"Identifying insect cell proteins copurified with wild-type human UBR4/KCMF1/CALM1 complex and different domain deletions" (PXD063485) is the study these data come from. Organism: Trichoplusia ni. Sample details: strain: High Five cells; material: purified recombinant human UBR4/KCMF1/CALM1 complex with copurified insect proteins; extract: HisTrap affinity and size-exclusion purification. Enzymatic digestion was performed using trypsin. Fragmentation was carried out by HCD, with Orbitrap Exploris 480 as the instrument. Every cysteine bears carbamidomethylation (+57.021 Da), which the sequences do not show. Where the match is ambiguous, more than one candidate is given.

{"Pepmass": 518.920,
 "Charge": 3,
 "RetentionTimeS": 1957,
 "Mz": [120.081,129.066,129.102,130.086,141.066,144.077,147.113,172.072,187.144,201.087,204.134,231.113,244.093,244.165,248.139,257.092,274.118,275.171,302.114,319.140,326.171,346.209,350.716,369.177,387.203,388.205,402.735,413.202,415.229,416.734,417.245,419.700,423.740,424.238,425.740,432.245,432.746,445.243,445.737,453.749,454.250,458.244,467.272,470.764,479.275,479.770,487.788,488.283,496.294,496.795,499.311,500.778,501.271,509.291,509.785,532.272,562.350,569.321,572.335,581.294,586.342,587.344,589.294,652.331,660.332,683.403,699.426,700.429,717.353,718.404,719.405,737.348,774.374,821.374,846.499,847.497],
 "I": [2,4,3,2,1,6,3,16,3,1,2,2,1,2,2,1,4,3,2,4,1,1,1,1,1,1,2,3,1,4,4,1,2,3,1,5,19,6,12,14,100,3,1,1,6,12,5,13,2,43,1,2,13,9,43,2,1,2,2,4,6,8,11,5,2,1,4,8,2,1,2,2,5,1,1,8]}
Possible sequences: {"SPVEPAAEGGAGDAAGAK": 0.90}
Modified residues: none; Chemical formula: C64H103N19O26; Intensity explained: 11%; Backbone bonds with an ion: 12 of 17; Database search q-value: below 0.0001; Measured neutral mass: 1553.738 Da
Identified fragments: 147.113 -> y1; 275.171 -> y3; 346.209 -> y4; 417.245 -> y5; 532.272 -> y6; 589.294 -> y7; 660.332 -> y8; 717.353 -> y9; 774.374 -> y10; 413.202 -> b4; 581.294 -> b6; 652.331 -> b7; 129.102 -> y1-H2O; 130.086 -> y1-NH3